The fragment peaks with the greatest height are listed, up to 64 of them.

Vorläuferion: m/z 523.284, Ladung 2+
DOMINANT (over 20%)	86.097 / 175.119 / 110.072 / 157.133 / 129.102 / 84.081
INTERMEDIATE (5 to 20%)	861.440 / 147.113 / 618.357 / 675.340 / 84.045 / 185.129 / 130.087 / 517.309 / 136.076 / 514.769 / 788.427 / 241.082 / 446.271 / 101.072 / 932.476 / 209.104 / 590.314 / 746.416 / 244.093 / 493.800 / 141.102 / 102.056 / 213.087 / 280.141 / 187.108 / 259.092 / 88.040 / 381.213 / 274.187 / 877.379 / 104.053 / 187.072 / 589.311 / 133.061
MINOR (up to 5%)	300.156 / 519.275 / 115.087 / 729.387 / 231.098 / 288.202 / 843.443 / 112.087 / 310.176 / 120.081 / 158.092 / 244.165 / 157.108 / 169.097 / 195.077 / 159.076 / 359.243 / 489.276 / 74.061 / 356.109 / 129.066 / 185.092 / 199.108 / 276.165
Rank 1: LADQTASALR (prob. 99%)
Mods: none | Elemental formula: C43H76N14O16 | Calculated mass: 1044.5564 Da | Species: Myxococcus xanthus | Precursor neutral mass: 1044.553 Da
Annotated peaks:
74.061	imm. T
84.045	imm. Q-NH3
86.097	imm. L/I
88.040	imm. D
101.072	imm. Q
112.087	imm. R-NH3
157.108	y1-H2O
157.133	a2
158.092	y1-NH3
159.076	internal-AS
175.119	y1
185.129	b2
187.072	internal-AD
244.093	internal-DQ
288.202	y2
300.156	b3
359.243	y3
446.271	y4
514.769	prec-NH3++
517.309	y5
618.357	y6
729.387	y7-NH3
746.416	y7
861.440	y8
932.476	y9

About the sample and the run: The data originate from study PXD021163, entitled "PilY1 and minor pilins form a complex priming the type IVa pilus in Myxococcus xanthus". organism=Myxococcus xanthus DK 1622. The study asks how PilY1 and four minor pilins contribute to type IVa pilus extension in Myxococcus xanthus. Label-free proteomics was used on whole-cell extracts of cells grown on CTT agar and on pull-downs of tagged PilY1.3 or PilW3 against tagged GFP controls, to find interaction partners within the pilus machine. Experimental condition: strain: DK1622 derivative. Protease used: trypsin. Spectra were acquired on Q Exactive.